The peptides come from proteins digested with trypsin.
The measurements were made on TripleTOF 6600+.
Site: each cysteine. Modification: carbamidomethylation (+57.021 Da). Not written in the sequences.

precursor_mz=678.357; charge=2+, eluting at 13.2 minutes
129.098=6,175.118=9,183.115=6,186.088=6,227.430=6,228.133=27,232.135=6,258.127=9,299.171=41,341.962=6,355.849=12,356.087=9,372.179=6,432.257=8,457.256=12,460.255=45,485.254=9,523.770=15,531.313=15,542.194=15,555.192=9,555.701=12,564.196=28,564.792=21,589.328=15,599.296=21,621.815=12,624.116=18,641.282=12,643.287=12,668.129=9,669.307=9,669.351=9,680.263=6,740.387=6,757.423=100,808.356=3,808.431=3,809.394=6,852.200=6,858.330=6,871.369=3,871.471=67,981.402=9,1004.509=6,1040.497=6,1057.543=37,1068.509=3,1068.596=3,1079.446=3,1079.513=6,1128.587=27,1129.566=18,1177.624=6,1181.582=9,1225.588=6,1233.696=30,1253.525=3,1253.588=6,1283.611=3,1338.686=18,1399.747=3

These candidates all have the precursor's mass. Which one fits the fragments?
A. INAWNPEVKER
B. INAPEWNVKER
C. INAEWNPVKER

A, i.e. INAWNPEVKER. How many b and y ions does each candidate match? 13 for A, 9 for B and 9 for C.

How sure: high, 99%
Annotation: y6 (757.423) | y7 (871.471) | b3 (299.171) | y8 (1057.543) | y9 (1128.587) | b2 (228.133) | b5 (599.296) | y9^2 (564.792) | y10^2 (621.815) | a4 (457.256) | b4 (485.254) | prec-H2O^2 (669.351) | y1 (175.118) | b10 (1181.582) | y3 (432.257) | internal NA (186.088) | y6-NH3 (740.387) | y8-NH3 (1040.497) | y10-NH3 (1225.588) | b7-NH3 (808.356)